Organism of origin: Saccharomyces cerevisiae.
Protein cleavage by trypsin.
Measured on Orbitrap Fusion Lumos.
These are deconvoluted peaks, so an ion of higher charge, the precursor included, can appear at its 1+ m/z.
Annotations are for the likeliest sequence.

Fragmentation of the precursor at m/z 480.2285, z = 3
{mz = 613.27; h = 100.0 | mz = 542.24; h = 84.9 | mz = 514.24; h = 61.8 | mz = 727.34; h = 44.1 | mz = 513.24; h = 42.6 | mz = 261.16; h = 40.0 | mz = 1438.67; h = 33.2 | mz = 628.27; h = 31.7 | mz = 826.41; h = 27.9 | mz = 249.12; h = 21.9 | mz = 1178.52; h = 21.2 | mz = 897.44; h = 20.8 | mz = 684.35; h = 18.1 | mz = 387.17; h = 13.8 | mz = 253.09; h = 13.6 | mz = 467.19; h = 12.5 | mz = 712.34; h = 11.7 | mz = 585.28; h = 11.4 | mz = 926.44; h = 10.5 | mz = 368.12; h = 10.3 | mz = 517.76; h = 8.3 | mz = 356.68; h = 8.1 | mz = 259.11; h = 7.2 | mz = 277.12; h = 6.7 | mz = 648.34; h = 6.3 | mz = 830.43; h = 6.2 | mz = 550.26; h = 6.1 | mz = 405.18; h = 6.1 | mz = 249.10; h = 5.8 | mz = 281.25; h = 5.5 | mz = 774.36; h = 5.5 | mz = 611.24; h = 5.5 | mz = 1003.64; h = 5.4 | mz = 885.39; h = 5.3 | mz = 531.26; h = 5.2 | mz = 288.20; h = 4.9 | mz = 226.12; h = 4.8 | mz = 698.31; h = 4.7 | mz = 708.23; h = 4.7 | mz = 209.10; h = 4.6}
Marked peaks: y2 +NK = 261.16, y4 +HD = 513.24, y5 +D = 628.27, y6 +V = 727.34, y7 +V = 826.41, y8 +A = 897.44, y9++ +H = 517.76, b2 +(+26.02)-YS = 277.12, b3 +Q = 405.18, b4 +H = 542.24, b5 +A = 613.27, b6 +V = 712.34, b6++ = 356.68, b8 +VD = 926.44, b10 +HD = 1178.52, y5-NH3 = 611.24, b2-H2O = 259.11, b3-H2O = 387.17, a2 = 249.12, a4 = 514.24, a5 = 585.28, a6 = 684.35, p = 1438.67, HA internal = 209.10, DH internal = 253.09, DHD internal = 368.12, VDHD internal = 467.19
Assignment: (+26.02)-YSQHAVVDHDNK
Confidence in the match: strong, 90%
PTMs: an acetaldehyde adduct on the N-terminus
Monoisotopic mass: 1437.6637 Da
Error: -0.0 ppm
Bond coverage: 8 of 11
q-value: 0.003
Source protein: Nucleoporin NUP159 (NUP159, P40477)
Location: 979-990
Measured neutral mass: 1437.664 Da
Order taken from the database: Y1-S2, H9-D10, N11-K12